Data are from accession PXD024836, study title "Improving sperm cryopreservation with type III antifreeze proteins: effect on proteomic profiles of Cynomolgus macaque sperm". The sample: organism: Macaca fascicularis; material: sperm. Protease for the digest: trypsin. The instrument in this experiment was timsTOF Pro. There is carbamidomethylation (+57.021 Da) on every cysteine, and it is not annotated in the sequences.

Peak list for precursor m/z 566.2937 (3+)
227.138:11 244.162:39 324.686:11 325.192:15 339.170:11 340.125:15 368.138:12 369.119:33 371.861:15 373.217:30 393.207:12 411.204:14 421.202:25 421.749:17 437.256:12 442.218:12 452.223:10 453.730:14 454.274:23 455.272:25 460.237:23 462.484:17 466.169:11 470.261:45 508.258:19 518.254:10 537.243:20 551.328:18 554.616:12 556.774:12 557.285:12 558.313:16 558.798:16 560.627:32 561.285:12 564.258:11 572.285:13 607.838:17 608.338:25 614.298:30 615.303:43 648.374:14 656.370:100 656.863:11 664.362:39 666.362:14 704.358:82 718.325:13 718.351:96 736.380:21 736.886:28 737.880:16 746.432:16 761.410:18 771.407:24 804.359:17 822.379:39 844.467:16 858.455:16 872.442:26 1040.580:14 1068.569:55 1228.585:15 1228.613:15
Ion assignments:
ion	m/z
y2	244.162
y4	470.261
y6	664.362
y7	761.410
y8	858.455
y10++	558.313
y11++	607.838
y12++	656.370
y13++	736.380
y2-NH3	227.138
b3-H2O	368.138
b3-NH3	369.119
b4-NH3	466.169
b5-H2O	564.258
b7-NH3	822.379
b7-H2O++	411.204
b9-H2O++	508.258
b10-H2O++	556.774
b10-NH3++	557.285
b13-H2O++	718.351
prec-NH3+++	560.627
internal PPPE	421.202
internal PVTR	454.274
internal PPPPE	518.254
internal PVTRP	551.328
internal PVTRPP	648.374
y11++ M+1	608.338
y13++ M+1	736.886
Sequence: QPCPVTRPPPPPEPK - 99%
Mods: only the fixed ones; Calculated mass: 1695.8767 Da; Mass error: -10.2 ppm; Intensity explained: 51%; Backbone bonds with an ion: 9 of 14; Neutral mass: 1695.859 Da; Order not fixed by the main ion series: Q1-P2, T6-R7, P12-E13, P14-K15